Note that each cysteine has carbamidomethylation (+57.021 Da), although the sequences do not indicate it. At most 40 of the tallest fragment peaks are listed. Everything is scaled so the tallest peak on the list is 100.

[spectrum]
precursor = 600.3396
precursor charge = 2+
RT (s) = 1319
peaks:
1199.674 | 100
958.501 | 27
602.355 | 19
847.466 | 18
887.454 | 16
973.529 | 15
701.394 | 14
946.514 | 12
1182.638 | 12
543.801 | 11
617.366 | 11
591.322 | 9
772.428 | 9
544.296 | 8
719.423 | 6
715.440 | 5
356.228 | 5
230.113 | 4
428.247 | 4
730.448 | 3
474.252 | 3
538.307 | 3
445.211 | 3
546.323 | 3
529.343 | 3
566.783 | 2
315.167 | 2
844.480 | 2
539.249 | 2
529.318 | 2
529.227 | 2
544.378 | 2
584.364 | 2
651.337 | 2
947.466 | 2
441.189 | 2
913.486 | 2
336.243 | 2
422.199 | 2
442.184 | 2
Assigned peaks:
| m/z | ion |
|---|---|
| 315.167 | int(KAD) |
| 428.247 | b4 |
| 529.343 | y5 |
| 538.307 | b6-H2O |
| 543.801 | y11²⁺ |
| 701.394 | y7 |
| 772.428 | y8 |
| 887.454 | y9 |
| 958.501 | y10 |
| 1199.674 | prec |
Plausible peptides:
1. LKADAGDVAAIR, probability 99%
PTMs: none; Theoretical neutral mass: 1198.6670 Da; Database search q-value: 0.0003; Protein: Tetratricopeptide repeat family protein (CCNA_03228, A0A0H3CBU7); Residues: 172-183; Protein's organism: Caulobacter vibrioides

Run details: organism=Caulobacter vibrioides NA1000. Sample conditions: strain: NA1000; medium: PYE. Protein digestion was performed with trypsin. Instrument: timsTOF Pro.